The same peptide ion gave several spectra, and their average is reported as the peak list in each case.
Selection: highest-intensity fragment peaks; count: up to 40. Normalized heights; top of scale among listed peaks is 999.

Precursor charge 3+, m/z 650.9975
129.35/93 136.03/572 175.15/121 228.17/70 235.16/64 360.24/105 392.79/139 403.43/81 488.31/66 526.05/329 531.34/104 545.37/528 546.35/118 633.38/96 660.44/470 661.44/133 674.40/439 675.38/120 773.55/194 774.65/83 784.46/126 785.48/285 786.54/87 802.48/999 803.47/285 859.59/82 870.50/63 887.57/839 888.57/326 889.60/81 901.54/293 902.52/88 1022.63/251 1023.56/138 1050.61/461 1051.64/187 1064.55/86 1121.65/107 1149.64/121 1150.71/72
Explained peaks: 175.15 = y1 +R, 360.24 = y3 +NA, 488.31 = y4 +Q, 545.37 = y5 +G, 674.40 = y6 +E, 802.48 = y7 +Q, 901.54 = y8 +V, 1064.55 = y9 +Y, 403.43 = b3 +RVF, 531.34 = b4 +Q, 660.44 = b5 +E, 773.55 = b6 +L, 887.57 = b7 +N, 1050.61 = b8 +Y, 526.05 = b8++, 1149.64 = b9 +V, 784.46 = y7-H2O, 785.48 = y7-NH3, 870.50 = b7-NH3, 859.59 = a7, 136.03 = immonium Y, 546.35 = y5 isotope, 661.44 = b5 isotope, 675.38 = y6 isotope, 774.65 = b6 isotope, 786.54 = y7-NH3 isotope, 803.47 = y7 isotope, 888.57 = b7 isotope, 902.52 = y8 isotope, 1051.64 = b8 isotope, 1150.71 = b9 isotope
Match: RVFQELNYVQEGQNAR - very strong, 99%
PTMs: none; Matched intensity: 88%; Bond coverage: 12 of 15; Order not shown by the fragments: R1-F3, N14-A15

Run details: organism=Zea mays. Ion dissociation was performed by HCD. Fragment m/z values are accurate only to about 0.5.